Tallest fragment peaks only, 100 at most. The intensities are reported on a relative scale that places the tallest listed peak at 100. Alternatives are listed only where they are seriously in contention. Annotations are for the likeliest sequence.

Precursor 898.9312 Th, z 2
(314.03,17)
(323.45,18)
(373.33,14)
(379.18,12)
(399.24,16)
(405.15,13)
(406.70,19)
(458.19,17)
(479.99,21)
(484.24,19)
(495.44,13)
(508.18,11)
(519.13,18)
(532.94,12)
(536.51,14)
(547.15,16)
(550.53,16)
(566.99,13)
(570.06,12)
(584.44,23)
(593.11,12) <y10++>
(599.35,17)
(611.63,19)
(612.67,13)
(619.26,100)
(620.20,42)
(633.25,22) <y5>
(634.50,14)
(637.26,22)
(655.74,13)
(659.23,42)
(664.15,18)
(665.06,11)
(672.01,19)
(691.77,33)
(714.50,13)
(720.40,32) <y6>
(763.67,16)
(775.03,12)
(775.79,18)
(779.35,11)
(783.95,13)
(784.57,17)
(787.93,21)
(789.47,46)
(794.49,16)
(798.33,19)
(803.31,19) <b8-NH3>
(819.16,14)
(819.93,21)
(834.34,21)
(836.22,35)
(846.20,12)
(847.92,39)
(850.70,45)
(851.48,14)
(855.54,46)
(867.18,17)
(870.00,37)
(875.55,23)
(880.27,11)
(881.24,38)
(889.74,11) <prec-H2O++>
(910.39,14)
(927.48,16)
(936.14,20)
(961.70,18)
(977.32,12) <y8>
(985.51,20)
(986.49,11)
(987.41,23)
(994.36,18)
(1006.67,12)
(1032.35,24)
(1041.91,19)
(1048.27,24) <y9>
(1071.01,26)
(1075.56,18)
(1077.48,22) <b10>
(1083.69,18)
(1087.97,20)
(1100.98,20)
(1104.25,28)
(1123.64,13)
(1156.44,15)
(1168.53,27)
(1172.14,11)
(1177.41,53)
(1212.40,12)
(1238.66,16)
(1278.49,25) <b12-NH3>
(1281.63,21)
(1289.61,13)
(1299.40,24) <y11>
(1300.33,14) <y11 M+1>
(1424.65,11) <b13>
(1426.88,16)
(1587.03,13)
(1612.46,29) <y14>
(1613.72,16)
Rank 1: LAAELNHAQESMEGYK[Label:13C(6)] (confidence 95%)
Monoisotopic mass: 1795.8506 Da
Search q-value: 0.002
Precursor neutral mass: 1795.848 Da

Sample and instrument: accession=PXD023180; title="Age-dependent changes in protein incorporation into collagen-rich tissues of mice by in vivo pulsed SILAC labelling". Sample species: Mus musculus. Proteins were subjected to digestion with trypsin. Precursor fragmentation: CID. Fragment m/z values are accurate only to about 0.5.